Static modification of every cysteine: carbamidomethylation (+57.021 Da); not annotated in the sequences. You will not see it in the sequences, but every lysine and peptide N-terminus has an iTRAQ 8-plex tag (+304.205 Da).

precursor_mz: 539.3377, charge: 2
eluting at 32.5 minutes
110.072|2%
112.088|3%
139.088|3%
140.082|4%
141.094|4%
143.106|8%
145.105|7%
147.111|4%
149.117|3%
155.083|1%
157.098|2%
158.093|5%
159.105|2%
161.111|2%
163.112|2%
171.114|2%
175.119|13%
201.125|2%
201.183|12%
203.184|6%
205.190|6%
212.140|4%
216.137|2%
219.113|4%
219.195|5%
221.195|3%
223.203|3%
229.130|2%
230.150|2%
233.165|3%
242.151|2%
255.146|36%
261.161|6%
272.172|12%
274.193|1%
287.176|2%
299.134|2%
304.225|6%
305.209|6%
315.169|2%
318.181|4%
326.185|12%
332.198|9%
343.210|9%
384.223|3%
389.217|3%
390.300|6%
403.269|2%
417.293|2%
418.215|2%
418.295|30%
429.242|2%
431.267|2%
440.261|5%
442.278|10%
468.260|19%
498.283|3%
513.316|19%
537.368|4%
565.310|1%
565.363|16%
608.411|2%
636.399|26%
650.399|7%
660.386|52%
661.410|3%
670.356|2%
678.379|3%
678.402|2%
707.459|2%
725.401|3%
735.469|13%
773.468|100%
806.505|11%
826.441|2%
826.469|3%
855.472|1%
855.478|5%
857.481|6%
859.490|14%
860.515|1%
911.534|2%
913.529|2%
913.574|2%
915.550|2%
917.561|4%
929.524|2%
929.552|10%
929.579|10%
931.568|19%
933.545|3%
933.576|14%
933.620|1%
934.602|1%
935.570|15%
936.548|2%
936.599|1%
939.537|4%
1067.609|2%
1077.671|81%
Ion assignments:
ion	m/z
parent+	1077.67
y(6)+	660.39
y(2)-NH3+	255.15
b(1)+	418.30
b(3)+	636.40
y(5)+	513.32
b(2)+	565.36
b(4)+	735.47
y(1)+	175.12
y(2)+	272.17
y(3)-NH3+	326.19
b(5)+	806.51
y(4)+	442.28
y(3)+	343.21
a(1)+	390.30
y(1)-NH3+	158.09
internal FAV	318.18
a(2)+	537.37
Imm-R-NH3	112.09
internal FAVA	389.22
a(3)+	608.41
internal AVA	242.15
Leading candidate: LFAVAPR
Match confidence: firm
Modified residues: only the fixed ones; Chemical formula: C44[13C]7H84N13[15N]O11; Precursor mass error: -3.8 ppm; Backbone bonds with an ion: 6 of 6; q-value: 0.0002; Protein match: VWFA domain-containing protein (COL6A2, A0ABI8AFK9); Observed mass: 1076.661 Da; Order not shown by the fragments: none

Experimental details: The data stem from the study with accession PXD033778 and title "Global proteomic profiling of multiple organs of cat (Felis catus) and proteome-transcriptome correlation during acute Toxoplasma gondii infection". The analysed material came from Felis catus. The sample: time: 7 days post-infection. The digest was prepared with trypsin. Instrument for these spectra: TripleTOF 5600.